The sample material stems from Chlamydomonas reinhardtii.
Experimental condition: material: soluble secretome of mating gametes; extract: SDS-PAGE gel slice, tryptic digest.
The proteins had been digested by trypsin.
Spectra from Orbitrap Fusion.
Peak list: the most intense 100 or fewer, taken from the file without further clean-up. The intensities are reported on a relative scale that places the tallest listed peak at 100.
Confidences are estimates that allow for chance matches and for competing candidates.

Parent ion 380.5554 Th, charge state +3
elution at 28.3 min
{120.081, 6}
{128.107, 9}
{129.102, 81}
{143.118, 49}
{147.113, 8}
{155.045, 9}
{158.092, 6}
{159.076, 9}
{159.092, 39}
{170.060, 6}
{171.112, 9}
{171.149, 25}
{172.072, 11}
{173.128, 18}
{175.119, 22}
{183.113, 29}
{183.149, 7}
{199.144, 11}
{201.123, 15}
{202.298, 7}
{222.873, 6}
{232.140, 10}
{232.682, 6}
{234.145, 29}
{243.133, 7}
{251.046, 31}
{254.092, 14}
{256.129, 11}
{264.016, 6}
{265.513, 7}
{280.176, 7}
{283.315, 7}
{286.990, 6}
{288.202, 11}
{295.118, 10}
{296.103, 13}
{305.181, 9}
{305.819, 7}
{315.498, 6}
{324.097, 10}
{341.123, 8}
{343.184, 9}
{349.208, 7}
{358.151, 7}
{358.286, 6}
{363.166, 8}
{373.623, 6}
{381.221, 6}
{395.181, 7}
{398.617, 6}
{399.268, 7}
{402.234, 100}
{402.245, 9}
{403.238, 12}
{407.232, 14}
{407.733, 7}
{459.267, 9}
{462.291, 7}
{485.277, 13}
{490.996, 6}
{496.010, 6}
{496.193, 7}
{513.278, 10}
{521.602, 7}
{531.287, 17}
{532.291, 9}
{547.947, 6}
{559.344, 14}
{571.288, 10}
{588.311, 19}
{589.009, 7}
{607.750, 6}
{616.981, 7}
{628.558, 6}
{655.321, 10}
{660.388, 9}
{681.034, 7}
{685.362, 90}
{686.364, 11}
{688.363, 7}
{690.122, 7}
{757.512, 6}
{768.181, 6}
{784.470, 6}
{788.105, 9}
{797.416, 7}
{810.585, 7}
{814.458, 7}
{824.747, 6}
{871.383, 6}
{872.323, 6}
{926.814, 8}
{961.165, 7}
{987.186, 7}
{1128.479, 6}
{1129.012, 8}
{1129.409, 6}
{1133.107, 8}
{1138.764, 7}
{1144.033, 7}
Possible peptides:
  AVGVKPEAVNR: 0.99
Chemical formula: C49H86N16O15 | Theoretical neutral mass: 1138.6459 Da | Precursor mass error: -1.3 ppm | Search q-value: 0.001 | Protein's organism: Chlamydomonas reinhardtii | Measured neutral mass: 1138.644 Da
Identified fragments:
143.118 a2
158.092 y1-NH3
171.112 b2
175.119 y1
343.184 y6^2+
407.232 y7^2+
407.733 y7^2+ 13C
459.267 y4
485.277 y9^2+
571.288 y5-NH3
588.311 y5
685.362 y6
686.364 y6 13C